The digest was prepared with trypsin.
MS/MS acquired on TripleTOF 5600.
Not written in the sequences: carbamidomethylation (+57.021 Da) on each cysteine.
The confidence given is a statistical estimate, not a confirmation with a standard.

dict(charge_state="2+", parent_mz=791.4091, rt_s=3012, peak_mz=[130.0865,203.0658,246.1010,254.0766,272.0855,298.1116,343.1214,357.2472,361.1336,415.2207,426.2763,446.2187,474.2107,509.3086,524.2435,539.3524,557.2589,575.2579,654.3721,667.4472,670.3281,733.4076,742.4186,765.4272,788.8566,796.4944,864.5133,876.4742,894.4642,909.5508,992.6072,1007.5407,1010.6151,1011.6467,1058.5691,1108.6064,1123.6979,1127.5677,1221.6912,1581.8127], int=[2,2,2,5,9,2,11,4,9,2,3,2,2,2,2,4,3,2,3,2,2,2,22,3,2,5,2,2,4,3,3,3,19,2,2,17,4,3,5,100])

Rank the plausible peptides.
DSSAITIEKLS(ph)PLK
Match probability: 0.99

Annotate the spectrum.
y3 at 357.25 | y4 at 524.24 | y6 at 765.43 | y7 at 894.46 | y8 at 1007.54 | y9 at 1108.61 | y10 at 1221.69 | b2 at 203.07 | b4 at 361.13 | b5 at 474.21 | b6 at 575.26 | b10 at 1058.57 | y1-NH3 at 130.09 | y4-H3PO4 at 426.28 | y5-H3PO4 at 539.35 | y6-H3PO4 at 667.45 | y7-H3PO4 at 796.49 | y7-H2O at 876.47 | y9-H3PO4 at 1010.62 | y10-H3PO4 at 1123.70 | b3-H2O at 272.09 | b4-H2O at 343.12 | b6-H2O at 557.26 | b7-H2O at 670.33 | b11-H3PO4 at 1127.57 | a5 at 446.22 | precursor-H3PO4^2 at 742.42 | precursor at 1581.81

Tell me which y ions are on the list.
y3, y4, y6, y7, y8, y9 and y10.

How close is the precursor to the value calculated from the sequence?
With a calculated m/z of 791.4104, the error comes to -1.6 ppm.